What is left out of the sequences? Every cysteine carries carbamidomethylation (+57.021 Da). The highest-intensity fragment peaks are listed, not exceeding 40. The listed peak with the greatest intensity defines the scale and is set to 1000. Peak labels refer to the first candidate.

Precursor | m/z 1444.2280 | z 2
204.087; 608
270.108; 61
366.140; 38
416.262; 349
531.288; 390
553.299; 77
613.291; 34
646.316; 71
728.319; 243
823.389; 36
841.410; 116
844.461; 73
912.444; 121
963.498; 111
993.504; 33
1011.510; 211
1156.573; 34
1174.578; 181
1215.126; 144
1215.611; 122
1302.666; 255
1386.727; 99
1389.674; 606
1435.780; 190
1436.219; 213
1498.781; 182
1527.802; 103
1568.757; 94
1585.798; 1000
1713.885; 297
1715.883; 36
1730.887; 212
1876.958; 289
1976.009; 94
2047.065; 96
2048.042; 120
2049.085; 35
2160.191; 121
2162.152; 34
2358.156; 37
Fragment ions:
mz,ion
270.11,PGD internal
416.26,y3
531.29,y4
553.30,PGDIAV internal
613.29,b7
646.32,y5
728.32,b8
823.39,b9-H2O
841.41,b9
912.44,b10
963.50,y8
993.50,b11-H2O
1011.51,b11
1156.57,b12-H2O
1174.58,b12
1215.13,y22^2
1302.67,b13
1386.73,y26^2
1389.67,y12
1498.78,b15
1568.76,y14-NH3
1585.80,y14
1713.89,y15
1876.96,y16
1976.01,y17
2047.07,y18
Best match: DKGASPGDIAVYKPVPNSQGFLDDLQR
How sure: 99%
Modified residues: none; Mass error: -3.4 ppm; Intensity explained: 73%; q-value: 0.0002; Protein match: Vitellogenin domain-containing protein (DPMN_192633, A0A9D4BFA6); Species: Dreissena polymorpha; Precursor neutral mass: 2886.441 Da; Residues whose order the peaks leave open: K2-S5, P6-G7, P14-V15, P16-Q19, G20-L22, L25-R27

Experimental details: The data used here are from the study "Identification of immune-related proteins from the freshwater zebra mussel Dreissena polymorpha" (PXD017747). The sample material stems from Dreissena polymorpha. Protease: trypsin. Acquired on Q Exactive HF.